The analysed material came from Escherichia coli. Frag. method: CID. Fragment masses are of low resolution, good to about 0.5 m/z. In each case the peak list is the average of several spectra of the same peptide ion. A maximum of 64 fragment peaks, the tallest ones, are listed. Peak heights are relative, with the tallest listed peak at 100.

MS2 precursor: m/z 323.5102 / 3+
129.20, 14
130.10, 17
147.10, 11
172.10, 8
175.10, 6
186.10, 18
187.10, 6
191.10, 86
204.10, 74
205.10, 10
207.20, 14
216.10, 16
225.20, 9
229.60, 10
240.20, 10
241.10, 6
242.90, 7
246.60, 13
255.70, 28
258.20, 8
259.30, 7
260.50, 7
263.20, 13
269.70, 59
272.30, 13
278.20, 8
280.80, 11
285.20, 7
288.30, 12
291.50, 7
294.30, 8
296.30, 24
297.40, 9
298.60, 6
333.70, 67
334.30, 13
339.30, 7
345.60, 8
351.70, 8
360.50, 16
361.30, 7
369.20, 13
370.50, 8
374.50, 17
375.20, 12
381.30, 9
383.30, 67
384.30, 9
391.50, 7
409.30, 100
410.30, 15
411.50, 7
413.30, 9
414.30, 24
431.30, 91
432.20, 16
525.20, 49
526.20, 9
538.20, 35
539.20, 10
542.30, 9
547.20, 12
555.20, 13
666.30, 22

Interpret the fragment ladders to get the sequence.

The precursor is at m/z 323.5102, its charge is 3+, and its neutral mass is 967.509 Da.

Stepping through the y ions from the C-terminus, beginning from water plus a proton (19.018):
y1 147.10: +128.08 = K/Q
y2 204.10: +57.00 = G
y4 431.30: +227.20 = a gap, perhaps A + R, or K/Q + V, or L/I + N
From the last y ion to the whole peptide (MH+): 537.22 = an unassigned stretch

b series, reading in from the N-terminus, initial value a proton (1.007):
b2 225.20: +224.19 = a gap, perhaps H + S
b3 296.30: +71.10 = A
b4 409.30: +113.00 = L/I
b5 538.20: +128.90 = E
b6 666.30: +128.10 = K/Q
From the final b ion to the full peptide (MH+, water subtracted): 284.21 = a gap, perhaps F + H, or H + M(+15.99), or K/Q + R

Between the cleavages of b 666.30 and y 204.10, by the precursor mass: 99.12 = V

The steps fix (224.19 Da)ALE(K/Q)VG(K/Q), where a mass stands for residues that they leave open. Read L as L or I.

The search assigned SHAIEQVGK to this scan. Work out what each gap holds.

224.19: SH, 224.091 by calculation
Peptide mass: 967.509 Da (calculated).

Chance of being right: 99%
Annotation:
| m/z | ion |
|---|---|
| 409.30 | b4 |
| 431.30 | y4 |
| 204.10 | y2 |
| 383.30 | b7²⁺ |
| 333.70 | b6²⁺ |
| 269.70 | b5²⁺ |
| 538.20 | b5 |
| 296.30 | b3 |
| 666.30 | b6 |
| 186.10 | y2-H2O |
| 130.10 | y1-NH3 |
| 216.10 | y4²⁺ |
| 432.20 | y4 13C |
| 410.30 | b4 13C |
| 280.80 | y5²⁺ |
| 147.10 | y1 |
| 539.20 | b5 13C |
| 225.20 | b2 |
| 278.20 | b3-H2O |
| 285.20 | y3-H2O |